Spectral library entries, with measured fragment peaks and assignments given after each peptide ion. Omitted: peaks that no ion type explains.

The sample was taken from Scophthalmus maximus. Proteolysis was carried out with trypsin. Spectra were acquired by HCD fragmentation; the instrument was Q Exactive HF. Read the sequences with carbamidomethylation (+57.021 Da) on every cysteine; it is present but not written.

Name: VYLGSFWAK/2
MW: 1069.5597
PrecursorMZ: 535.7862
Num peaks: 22
120.081 11 F immonium
129.102 4 y1-H2O
130.086 3 y1-NH3
136.076 88 Y immonium
147.113 7 y1
159.092 8 W immonium
171.113 2 internal-LG
201.124 3 y2-NH3
218.149 7 y2
235.144 100 a2
263.139 44 b2
274.119 2 internal-GSF-H2O
292.128 2 internal-GSF
387.200 2 y3-NH3
404.229 13 y3
478.206 4 internal-GSFW
551.298 5 y4
638.332 9 y5
695.350 59 y6
790.427 2 y7-H2O
808.434 93 y7
971.501 24 y8
Estimated probability: 99%

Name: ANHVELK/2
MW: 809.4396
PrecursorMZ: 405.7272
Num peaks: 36
110.071 66 H immonium
129.102 100 y1-H2O
130.086 65 y1-NH3
147.113 92 y1
158.092 10 a2
169.061 21 b2-NH3
186.087 18 b2
201.123 6 internal-VE-CO
209.139 7 internal-HV-CO
229.119 6 internal-VE
237.135 12 internal-HV
242.186 7 y2-H2O
252.110 9 internal-NH
260.197 62 y2
305.135 14 b3-H2O
306.118 18 b3-NH3
313.187 59 y5^2
323.146 38 b3
348.167 6 internal-HVE-H2O
361.695 12 y6-NH3^2
366.177 14 internal-HVE
370.209 31 y6^2
371.229 13 y3-H2O
389.241 14 y3
396.724 8 parent-H2O^2
397.214 56 parent-NH3^2
422.216 20 b4
479.259 10 internal-HVEL
480.222 8 internal-NHVE
488.308 35 y4
534.230 31 b5-NH3
551.256 44 b5
625.367 52 y5
647.319 7 b6-NH3
664.343 14 b6
739.406 8 y6
Estimated probability: 99%

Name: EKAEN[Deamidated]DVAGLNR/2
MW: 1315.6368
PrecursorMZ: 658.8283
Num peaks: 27
175.119 12 y1
228.134 10 internal-LN
240.134 72 b2-H2O
258.145 14 b2
289.162 8 y2
311.171 17 b3-H2O
329.182 26 b3
402.245 4 y3
440.215 11 b4-H2O
458.222 11 b4
459.268 19 y4
530.305 29 y5
555.246 7 b5-H2O
573.249 7 b5
594.306 22 y11^2
629.374 36 y6
649.821 78 parent-H2O^2
670.266 6 b6-H2O
688.284 4 b6
744.401 48 y7
841.413 5 y8-H2O
859.427 77 y8
970.455 5 y9-H2O
988.472 53 y9
1041.491 5 y10-H2O
1042.488 5 y10-NH3
1059.508 100 y10
Estimated probability: 99%